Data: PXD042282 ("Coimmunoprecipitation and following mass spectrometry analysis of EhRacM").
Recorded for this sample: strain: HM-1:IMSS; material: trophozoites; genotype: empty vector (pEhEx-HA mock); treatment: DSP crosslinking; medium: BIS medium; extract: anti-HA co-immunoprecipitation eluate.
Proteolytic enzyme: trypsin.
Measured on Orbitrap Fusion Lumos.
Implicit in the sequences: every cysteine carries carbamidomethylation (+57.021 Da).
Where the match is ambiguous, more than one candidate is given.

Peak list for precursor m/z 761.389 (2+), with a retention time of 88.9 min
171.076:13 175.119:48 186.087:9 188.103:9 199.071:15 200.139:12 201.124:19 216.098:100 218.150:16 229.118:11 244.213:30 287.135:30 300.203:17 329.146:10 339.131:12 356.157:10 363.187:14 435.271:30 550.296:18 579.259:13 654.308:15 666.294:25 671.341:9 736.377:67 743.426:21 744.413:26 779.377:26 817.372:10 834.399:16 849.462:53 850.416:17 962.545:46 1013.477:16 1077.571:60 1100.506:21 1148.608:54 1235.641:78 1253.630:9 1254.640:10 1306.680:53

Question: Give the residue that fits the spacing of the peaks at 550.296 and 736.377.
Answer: Gap 186.081: tryptophan (W), residue mass 186.079.

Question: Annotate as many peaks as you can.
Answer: y1 +R 175.119, y3 +LF 435.271, y4 +D 550.296, y5 +W 736.377, y6 +I 849.462, y7 +L 962.545, y8 +D 1077.571, y9 +A 1148.608, y10 +S 1235.641, y11 +A 1306.680, b2 +TN 216.098, b3 +A 287.135, b2-NH3 199.071, b4-H2O 356.157, a2 188.103, NA internal 186.087, DL-CO internal 201.124, DL internal 229.118

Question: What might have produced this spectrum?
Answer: TNASADLIWDLFR
Estimated probability: 99%
Alternatives: none found
Looks chimeric with: QSLDNLYYALSYALSSESEK/3 at m/z 761.03, with y3 363.187, y5 579.259, y6 666.294, y7 779.377, b7 834.399, y8 850.416, y9 1013.477, y10 1100.506